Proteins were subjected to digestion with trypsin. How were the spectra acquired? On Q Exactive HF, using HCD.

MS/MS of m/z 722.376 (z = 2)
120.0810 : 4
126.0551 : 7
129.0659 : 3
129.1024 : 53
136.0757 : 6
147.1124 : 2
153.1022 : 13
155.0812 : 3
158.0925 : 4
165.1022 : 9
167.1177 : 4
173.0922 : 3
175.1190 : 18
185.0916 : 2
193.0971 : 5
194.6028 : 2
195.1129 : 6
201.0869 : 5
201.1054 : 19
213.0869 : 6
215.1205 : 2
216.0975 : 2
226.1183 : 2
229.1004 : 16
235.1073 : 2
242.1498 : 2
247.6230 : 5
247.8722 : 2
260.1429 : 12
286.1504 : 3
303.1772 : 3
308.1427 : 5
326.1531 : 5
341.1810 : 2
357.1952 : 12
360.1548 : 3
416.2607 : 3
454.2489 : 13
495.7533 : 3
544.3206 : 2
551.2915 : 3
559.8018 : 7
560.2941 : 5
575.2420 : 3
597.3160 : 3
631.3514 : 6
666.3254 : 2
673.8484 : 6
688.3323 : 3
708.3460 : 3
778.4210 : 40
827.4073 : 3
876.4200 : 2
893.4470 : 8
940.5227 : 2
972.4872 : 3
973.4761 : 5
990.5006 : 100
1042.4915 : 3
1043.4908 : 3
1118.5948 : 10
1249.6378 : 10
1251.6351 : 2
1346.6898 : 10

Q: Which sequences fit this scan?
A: PPMKPDFSQLQR
Match probability: 99%

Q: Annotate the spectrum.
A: 175.1190: y(1), 303.1772: y(2), 416.2607: y(3), 544.3206: y(4), 631.3514: y(5), 778.4210: y(6), 893.4470: y(7), 990.5006: y(8), 495.7533: y(8)^2, 1118.5948: y(9), 559.8018: y(9)^2, 1249.6378: y(10), 1346.6898: y(11), 673.8484: y(11)^2, 195.1129: b(2), 326.1531: b(3), 454.2489: b(4), 666.3254: b(6), 158.0925: y(1)-17, 286.1504: y(2)-17, 876.4200: y(7)-17, 972.4872: y(8)-18, 973.4761: y(8)-17, 308.1427: b(3)-18, 167.1177: a(2), 185.0916: int. PD-28, 201.1054: int. PM-28, 213.0869: int. PD, 216.0975: int. SQ, 229.1004: int. PM, 235.1073: int. FS, 242.1498: int. QL, 260.1429: int. MK, 341.1810: int. KPD, 357.1952: int. PMK, 360.1548: int. PDF, 575.2420: int. PDFSQ, 688.3323: int. PDFSQL, 120.0810: immonium F

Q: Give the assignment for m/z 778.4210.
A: The ion y(6) accounts for m/z 778.4210: the last 6 residues (FSQLQR), charge 1+.

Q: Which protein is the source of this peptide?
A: Histone chaperone ASF1B (ASF1B, Q9NVP2), residues 126 to 137.

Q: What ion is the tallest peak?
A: The signal at m/z 990.5006 is annotated y(8): the last 8 residues (PDFSQLQR), charge 1+.